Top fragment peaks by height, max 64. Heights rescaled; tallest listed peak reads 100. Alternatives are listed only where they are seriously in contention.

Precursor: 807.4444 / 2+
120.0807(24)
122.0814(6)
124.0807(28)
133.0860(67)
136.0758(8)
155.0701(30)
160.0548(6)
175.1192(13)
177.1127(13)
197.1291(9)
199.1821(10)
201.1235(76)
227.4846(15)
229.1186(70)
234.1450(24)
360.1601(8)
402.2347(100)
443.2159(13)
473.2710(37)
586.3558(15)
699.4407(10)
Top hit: DLVDLMDLLLAPASK (confidence 99%)
Elemental formula: C72H124N16O23S
Explained intensity: 61%
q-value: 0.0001
Protein: Amine oxidase domain-containing protein (A0A3Q7FV19)
Location: 198-212
Taxon: Solanum lycopersicum
Precursor neutral mass: 1612.874 Da
Annotated peaks: 201.1235 a2, 229.1186 b2, 234.1450 y2, 360.1601 int. DLM, 402.2347 y4, 443.2159 b4, 473.2710 y5, 586.3558 y6, 699.4407 y7

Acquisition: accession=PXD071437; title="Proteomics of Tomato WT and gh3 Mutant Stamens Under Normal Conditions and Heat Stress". Material from Solanum lycopersicum was analysed. Stamens ground, lysed in SDT buffer, FASP tryptic digestion, nano-UPLC coupled to Q Exactive Plus orbitrap mass spectrometer. Sample conditions: strain: Micro-Tom; material: stamens from 10 mm floral buds. Digest: trypsin.